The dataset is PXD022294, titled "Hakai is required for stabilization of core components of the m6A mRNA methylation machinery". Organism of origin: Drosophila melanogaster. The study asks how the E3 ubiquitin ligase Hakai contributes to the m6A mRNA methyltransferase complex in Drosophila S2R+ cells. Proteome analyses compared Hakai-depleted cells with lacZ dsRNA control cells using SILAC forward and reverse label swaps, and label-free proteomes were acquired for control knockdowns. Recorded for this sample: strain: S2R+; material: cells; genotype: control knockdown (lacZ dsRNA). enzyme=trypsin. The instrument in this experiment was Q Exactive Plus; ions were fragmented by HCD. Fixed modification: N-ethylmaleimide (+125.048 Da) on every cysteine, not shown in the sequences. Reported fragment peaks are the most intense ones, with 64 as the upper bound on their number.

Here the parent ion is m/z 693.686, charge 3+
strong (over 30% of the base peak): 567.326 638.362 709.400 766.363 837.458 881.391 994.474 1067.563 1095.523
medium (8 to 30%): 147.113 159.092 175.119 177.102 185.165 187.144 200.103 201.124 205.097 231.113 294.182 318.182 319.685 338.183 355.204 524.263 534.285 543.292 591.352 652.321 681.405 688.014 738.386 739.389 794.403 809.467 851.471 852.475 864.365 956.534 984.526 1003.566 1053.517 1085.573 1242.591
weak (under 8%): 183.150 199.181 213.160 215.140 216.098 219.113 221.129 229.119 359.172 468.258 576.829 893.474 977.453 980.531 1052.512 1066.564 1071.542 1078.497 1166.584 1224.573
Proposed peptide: [Delta:H(2)C(2)]-RGDLVAAQFTLDNQWYR (uncertain)
Neutral mass: 2078.036 Da
Peak identities:
159.09 immonium W
175.12 y(1)
185.17 int(LV-CO)
187.14 int(TL-CO)
200.10 int(AQ)
201.12 int(DL-CO)
213.16 int(LV)
215.14 int(TL)
229.12 int(DL)
319.69 b(6)²⁺
338.18 y(2)
355.20 b(7)²⁺
468.26 b(4)
524.26 y(3)
534.29 b(10)-H2O²⁺
543.29 b(10)²⁺
567.33 b(5)
638.36 b(6)
652.32 y(4)
681.41 a(7)
688.01 parent-NH3³⁺
709.40 b(7)
766.36 y(5)
809.47 a(8)
837.46 b(8)
864.37 y(6)-NH3
881.39 y(6)
956.53 a(9)
977.45 y(7)-NH3
984.53 b(9)
994.47 y(7)
1067.56 b(10)-H2O
1078.50 y(8)-NH3
1085.57 b(10)
1095.52 y(8)
1224.57 y(9)-H2O
1242.59 y(9)